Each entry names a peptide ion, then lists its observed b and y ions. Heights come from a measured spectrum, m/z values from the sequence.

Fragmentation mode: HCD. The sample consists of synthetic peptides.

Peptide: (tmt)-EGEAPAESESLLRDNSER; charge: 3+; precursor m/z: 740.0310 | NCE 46
175.12 74 y1
304.16 7 y2
359.21 21 b1
388.69 1 y6++
391.19 7 y3
416.23 17 b2
445.23 2 y7++
505.24 47 y4
545.28 100 b3
616.31 100 b4
620.26 17 y5
653.32 5 y11++
713.37 7 b5
784.40 18 b6
801.89 4 y14++
837.41 2 y15++
857.43 1 b14++
913.45 8 b7
914.45 3 b15++
930.44 2 y17++
1000.48 3 b8
1129.52 1 b9
1216.55 1 b10

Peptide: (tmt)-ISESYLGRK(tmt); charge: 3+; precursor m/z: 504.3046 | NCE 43
266.69 4 y2++
295.20 6 y3++
343.25 44 b1
351.74 5 y4++
376.28 87 y1
430.29 28 b2
433.28 7 y5++
476.79 32 y6++
541.31 14 y7++
559.33 67 b3
568.32 8 b8++
584.83 36 y8++
589.40 8 y3
646.36 100 b4
702.48 4 y4
809.42 28 b5
865.55 2 y5
922.51 6 b6
952.58 5 y6
979.53 6 b7
1168.65 13 y8

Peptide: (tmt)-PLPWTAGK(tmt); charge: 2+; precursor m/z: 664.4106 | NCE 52
327.22 50 b1
376.28 46 y1
433.30 70 y2
440.31 100 b2
504.33 54 y3
537.36 5 b3
605.38 41 y4
723.44 7 b4
791.46 13 y5
824.49 3 b5
888.51 18 y6
1001.60 1 y7

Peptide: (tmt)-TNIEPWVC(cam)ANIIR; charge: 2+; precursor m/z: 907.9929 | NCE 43
175.12 63 y1
288.20 12 y2
331.22 47 b1
401.29 9 y3
445.26 100 b2
515.33 6 y4
558.34 38 b3
586.37 12 y5
687.39 88 b4
746.40 11 y6
784.44 11 b5
845.47 8 y7
970.52 17 b6
1031.55 3 y8
1069.59 7 b7
1128.60 40 y9
1257.64 5 y10
1370.72 2 y11
1484.77 3 y12

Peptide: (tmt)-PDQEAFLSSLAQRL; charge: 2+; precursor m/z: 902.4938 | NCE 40
132.10 2 y1
288.20 9 y2
327.22 2 b1
416.26 6 y3
442.25 100 b2
487.30 10 y4
570.31 18 b3
600.38 4 y5
687.41 7 y6
699.35 37 b4
770.39 49 b5
774.45 12 y7
836.95 3 b13++
887.53 7 y8
917.46 46 b6
1030.54 12 b7
1034.60 7 y9
1105.64 17 y10
1117.57 9 b8
1204.60 6 b9
1234.68 6 y11
1317.69 2 b10
1362.74 26 y12
1388.73 2 b11
1477.76 2 y13

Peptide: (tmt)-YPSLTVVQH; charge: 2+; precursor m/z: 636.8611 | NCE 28
156.08 100 y1
284.14 18 y2
383.20 15 y3
393.23 24 b1
577.32 6 b3
690.40 15 b4
791.45 45 b5
880.49 12 y8
890.52 73 b6
989.59 76 b7
1117.65 64 b8

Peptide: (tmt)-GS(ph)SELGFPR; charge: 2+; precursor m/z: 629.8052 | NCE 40
175.12 95 y1
272.17 86 y2
287.19 42 b1
403.21 6 y7++
419.24 19 y3
454.19 9 b2
476.26 37 y4
589.35 100 y5
670.26 28 b4
718.39 7 y6
783.35 9 b5
805.42 30 y7
840.37 19 b6

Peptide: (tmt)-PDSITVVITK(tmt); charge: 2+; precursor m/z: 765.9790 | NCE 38
376.28 47 y1
442.25 100 b2
477.32 57 y2
529.28 41 b3
590.41 43 y3
642.37 27 b4
689.48 35 y4
743.41 39 b5
788.54 14 y5
842.48 37 b6
889.59 22 y6
941.55 37 b7
1002.68 4 y7
1054.63 14 b8
1089.71 14 y8
1155.68 4 b9
1204.73 2 y9

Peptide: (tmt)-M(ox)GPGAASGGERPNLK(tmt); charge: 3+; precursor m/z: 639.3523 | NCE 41
350.73 9 y4++
376.28 30 y1
377.21 10 b1
428.78 19 y5++
434.23 4 b2
489.36 16 y2
493.30 3 y6++
521.81 3 y7++
550.32 14 y8++
588.30 2 b4
593.84 10 y9++
603.40 13 y3
629.36 12 y10++
659.34 6 b5
664.88 10 y11++
693.39 9 y12++
700.46 74 y4
741.91 43 y13++
770.43 100 y14++
817.41 1 b7
856.56 2 y5
1099.64 4 y8
1186.67 8 y9
1257.71 7 y10
1328.75 2 y11
1385.77 7 y12

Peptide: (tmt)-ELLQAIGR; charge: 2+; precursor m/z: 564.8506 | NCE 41
175.12 46 y1
232.14 13 y2
345.22 8 y3
359.21 51 b1
416.26 15 y4
472.30 64 b2
544.32 13 y5
585.38 81 b3
657.40 23 y6
713.44 100 b4
770.49 53 y7
784.48 76 b5
897.56 11 b6

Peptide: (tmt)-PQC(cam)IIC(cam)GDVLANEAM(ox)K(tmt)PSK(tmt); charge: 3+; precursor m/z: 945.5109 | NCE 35
376.28 37 y1
455.28 20 b2
459.31 19 y4++
463.31 7 y2
532.83 5 y5++
560.36 100 y3
568.35 11 y6++
615.31 32 b3
632.87 4 y7++
689.89 6 y8++
725.41 6 y9++
728.40 45 b4
781.95 4 y10++
831.49 10 y11++
841.48 62 b5
917.62 16 y4
997.53 4 y14++
1054.07 5 y15++
1058.53 4 b7
1135.69 6 y6
1138.09 9 b16++
1173.56 75 b8
1272.63 31 b9
1378.78 5 y8
1449.81 7 y9
1456.75 8 b11
1699.83 5 b13
1770.87 5 b14